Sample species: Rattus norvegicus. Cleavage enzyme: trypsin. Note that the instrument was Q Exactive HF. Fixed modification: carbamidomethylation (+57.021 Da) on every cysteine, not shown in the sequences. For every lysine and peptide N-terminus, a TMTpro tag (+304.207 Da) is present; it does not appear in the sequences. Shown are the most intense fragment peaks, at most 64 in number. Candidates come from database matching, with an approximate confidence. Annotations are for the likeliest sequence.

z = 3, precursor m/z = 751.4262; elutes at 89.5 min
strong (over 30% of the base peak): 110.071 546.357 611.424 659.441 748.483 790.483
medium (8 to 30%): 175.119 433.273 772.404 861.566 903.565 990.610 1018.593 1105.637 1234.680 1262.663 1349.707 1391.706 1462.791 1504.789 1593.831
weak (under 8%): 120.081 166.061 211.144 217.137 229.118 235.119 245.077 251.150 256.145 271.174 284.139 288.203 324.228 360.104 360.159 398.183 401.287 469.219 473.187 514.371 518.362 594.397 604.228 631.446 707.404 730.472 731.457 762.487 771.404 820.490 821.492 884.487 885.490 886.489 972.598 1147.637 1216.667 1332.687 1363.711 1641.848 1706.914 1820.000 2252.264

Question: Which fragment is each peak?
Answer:
- 110.07: immonium H
- 175.12: y1+
- 211.14: PL internal
- 229.12: LD internal
- 235.12: HP internal
- 245.08: DE internal
- 251.15: IH internal
- 271.17: y2-NH3+
- 288.20: y2+
- 324.23: PLL internal
- 360.10: DED internal
- 360.16: MLD internal
- 401.29: y3+
- 433.27: b1+
- 473.19: LDED internal
- 514.37: y4+
- 518.36: a2+
- 546.36: b2+
- 594.40: y5-NH3+
- 611.42: y5+
- 631.45: a3+
- 659.44: b3+
- 731.46: y6-NH3+
- 748.48: y6+
- 762.49: a4+
- 790.48: b4+
- 861.57: y7+
- 903.57: b5+
- 972.60: y8-H2O+
- 990.61: y8+
- 1018.59: b6+
- 1105.64: y9+
- 1147.64: b7+
- 1216.67: y10-H2O+
- 1234.68: y10+
- 1262.66: b8+
- 1332.69: y11-NH3+
- 1349.71: y11+
- 1363.71: a9+
- 1391.71: b9+
- 1462.79: y12+
- 1504.79: b10+
- 1593.83: y13+
- 1641.85: b11+
- 1706.91: y14+
- 1820.00: y15+
- 2252.26: precursor+

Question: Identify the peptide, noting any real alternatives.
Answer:
1. QLLMLDEDEIHPLLIR [99%]

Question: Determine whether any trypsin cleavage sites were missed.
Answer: None.

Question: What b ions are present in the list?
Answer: b1, b2, b3, b4, b5, b6, b7, b8, b9, b10 and b11.